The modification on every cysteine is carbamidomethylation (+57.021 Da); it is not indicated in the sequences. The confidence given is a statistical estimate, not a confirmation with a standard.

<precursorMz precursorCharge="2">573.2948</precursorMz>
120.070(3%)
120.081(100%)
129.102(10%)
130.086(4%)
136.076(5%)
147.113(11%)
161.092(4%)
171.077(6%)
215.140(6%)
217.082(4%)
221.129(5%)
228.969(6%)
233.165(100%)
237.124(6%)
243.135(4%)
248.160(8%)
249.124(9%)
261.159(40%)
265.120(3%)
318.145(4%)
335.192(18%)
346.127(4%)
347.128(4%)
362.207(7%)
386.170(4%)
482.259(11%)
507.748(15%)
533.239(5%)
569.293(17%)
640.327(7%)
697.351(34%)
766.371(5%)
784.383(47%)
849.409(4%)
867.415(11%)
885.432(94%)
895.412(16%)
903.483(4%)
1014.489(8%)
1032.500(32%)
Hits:
- IFTSGASFSTK	very strong
PTMs: none
Calculated mass: 1144.5764 Da
Bonds covered: 10 of 10
Precursor neutral mass: 1144.575 Da
Order not shown by the fragments: none
Fragment ions:
- immonium F, 120.081
- a2, 233.165
- y9, 885.432
- y8, 784.383
- b2, 261.159
- y7, 697.351
- y10, 1032.500
- y3, 335.192
- y5, 569.293
- y10-18^2, 507.748
- y4, 482.259
- y1, 147.113
- y9-18, 867.415
- y1-18, 129.102
- internal FT, 249.124
- y10-18, 1014.489
- y2, 248.160
- y6, 640.327
- b3, 362.207
- internal FT-28, 221.129
- y8-18, 766.371
- y1-17, 130.086

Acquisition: Sample details: organism: Metallosphaera javensis; material: whole cells; treatment: none (host monoculture). Enzymatic digestion was performed using trypsin. Setup: Orbitrap Exploris 480, HCD.